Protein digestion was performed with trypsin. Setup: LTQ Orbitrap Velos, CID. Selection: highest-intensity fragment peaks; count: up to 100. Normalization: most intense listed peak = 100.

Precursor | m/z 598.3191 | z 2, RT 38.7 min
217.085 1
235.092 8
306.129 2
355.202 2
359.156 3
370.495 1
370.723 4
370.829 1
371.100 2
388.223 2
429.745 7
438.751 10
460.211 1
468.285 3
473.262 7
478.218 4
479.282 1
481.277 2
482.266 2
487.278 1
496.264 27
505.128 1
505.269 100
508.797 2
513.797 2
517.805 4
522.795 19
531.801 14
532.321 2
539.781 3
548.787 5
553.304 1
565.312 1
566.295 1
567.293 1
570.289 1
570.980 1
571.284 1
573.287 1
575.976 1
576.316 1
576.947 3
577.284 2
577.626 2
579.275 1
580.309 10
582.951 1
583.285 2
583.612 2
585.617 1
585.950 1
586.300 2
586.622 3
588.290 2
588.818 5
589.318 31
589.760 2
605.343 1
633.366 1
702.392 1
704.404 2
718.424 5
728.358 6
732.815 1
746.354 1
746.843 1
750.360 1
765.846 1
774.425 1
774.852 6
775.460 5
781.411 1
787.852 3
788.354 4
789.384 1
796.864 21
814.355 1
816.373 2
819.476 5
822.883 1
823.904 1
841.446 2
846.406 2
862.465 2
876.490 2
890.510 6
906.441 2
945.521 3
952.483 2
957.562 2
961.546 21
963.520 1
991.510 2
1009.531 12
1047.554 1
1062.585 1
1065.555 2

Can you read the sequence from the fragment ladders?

The precursor sits at m/z 598.3191 with charge 2+, so the neutral mass is 1194.624 Da.

The y-ion series, read from the C-terminus, with a start of 19.018 (water plus a proton):
y2 235.092: +216.074 = tentatively C + L/I, or D + T, or E + S, order unknown
y3 306.129: +71.037 = A
y5 478.218: +172.089 = tentatively A + T, order unknown
y7 728.358: +250.140 = tentatively H + L/I, order unknown
y8 841.446: +113.088 = L/I
y10 1009.531: +168.085 = tentatively A + P, order unknown
Remaining mass between the last y ion and MH+: 186.10 = tentatively S + V, order unknown

The b-ion series, read from the N-terminus, with a start of 1.007 (one proton):
b 355.202: +354.195 = a gap of unknown composition
b 468.285: +113.083 = L/I
b 605.343: +137.058 = H
b 718.424: +113.081 = L/I
b 819.476: +101.052 = T
b 890.510: +71.034 = A
b 961.546: +71.036 = A
b 1062.585: +101.039 = T
The last b ion falls 115.04 short of MH+ minus water, which corresponds to D

Sequence with mass gaps: <186.10><168.085>LHLTAATD. Any L could be I.

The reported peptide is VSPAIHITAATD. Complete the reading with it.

186.10: VS, 186.100 by calculation
168.085: PA, 168.090 by calculation
Calculated mass 1194.624 Da; observed 1194.624 Da.

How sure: almost certain, 99%
Peak annotations:
- 217.085: y2-H2O
- 235.092: y2
- 306.129: y3
- 355.202: b4
- 359.156: y4-H2O
- 460.211: y5-H2O
- 468.285: b5
- 478.218: y5
- 481.277: b10 2+
- 496.264: y10-H2O 2+
- 505.269: y10 2+
- 522.795: b11-H2O 2+
- 531.801: b11 2+
- 532.321: PAIHI internal
- 539.781: y11-H2O 2+
- 548.787: y11 2+
- 573.287: y6-H2O
- 589.318: precursor-H2O 2+
- 605.343: b6
- 718.424: b7
- 728.358: y7
- 819.476: b8
- 841.446: y8
- 890.510: b9
- 961.546: b10
- 991.510: y10-H2O
- 1009.531: y10
- 1062.585: b11